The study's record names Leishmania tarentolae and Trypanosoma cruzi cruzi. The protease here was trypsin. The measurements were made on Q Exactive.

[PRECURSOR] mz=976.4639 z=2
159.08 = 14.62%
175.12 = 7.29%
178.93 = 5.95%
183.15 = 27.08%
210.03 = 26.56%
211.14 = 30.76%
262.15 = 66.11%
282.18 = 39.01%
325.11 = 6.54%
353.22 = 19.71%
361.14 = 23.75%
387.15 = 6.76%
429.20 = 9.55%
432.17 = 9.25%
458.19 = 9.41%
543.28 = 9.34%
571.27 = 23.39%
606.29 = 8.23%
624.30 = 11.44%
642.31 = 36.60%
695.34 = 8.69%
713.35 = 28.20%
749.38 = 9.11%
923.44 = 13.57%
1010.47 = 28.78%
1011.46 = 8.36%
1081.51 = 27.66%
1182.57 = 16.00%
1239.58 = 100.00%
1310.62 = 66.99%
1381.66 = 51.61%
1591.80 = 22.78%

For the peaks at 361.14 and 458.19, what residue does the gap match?
The peaks are 97.05 apart, matching proline (P) with residue mass 97.05.

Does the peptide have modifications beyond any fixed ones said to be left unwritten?
No, none to report.

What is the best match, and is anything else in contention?
ASSDPLAAGTASSSTGTLDSR
Assignment confidence: confident

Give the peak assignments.
159.08 = b2, 175.12 = y1, 183.15 = int. PL-CO, 211.14 = int. PL, 262.15 = y2, 282.18 = int. PLA, 353.22 = int. PLAA, 361.14 = b4, 387.15 = int. SSDP, 458.19 = b5, 543.28 = a6, 571.27 = b6, 624.30 = b7-H2O, 642.31 = b7, 695.34 = b8-H2O, 713.35 = b8, 749.38 = y7, 923.44 = y9, 1010.47 = y10, 1011.46 = b12-H2O, 1081.51 = y11, 1182.57 = y12, 1239.58 = y13, 1310.62 = y14, 1381.66 = y15, 1591.80 = y17